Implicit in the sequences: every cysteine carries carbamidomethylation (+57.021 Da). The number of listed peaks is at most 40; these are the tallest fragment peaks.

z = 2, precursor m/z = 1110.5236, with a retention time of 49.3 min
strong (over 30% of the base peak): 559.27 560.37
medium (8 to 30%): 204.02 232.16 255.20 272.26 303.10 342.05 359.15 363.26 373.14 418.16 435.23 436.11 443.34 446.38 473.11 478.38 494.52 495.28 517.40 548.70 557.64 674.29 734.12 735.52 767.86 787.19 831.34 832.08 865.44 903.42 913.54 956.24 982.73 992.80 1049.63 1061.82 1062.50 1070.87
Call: YRDVAECGPQQELDLSSPR (90%)
Chemical formula: C92H146N28O34S
Intensity explained: 40%
Residues the ladder does not order: Y1-D3, V4-L13, L15-S16, P18-R19
Marked peaks:
y5+ 559.27
y5+ 13C 560.37
b2-NH3+ 303.10
b3+ 435.23
b14++ 831.34
y2+ 272.26
y6+ 674.29
y3+ 359.15
b3-NH3+ 418.16

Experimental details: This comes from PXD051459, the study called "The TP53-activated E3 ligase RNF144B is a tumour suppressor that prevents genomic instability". organism=Mus musculus. Conditions of this sample: material: oncogene-expressing (E1A, HRas G12V) mouse embryonic fibroblasts; genotype: Rnf144b knockdown (shRNA); medium: DMEM with 10% FBS. Protein digestion was performed with trypsin. Peptides were fragmented with HCD and the spectra were recorded on Orbitrap Eclipse. Fragment tolerance: 0.5 m/z.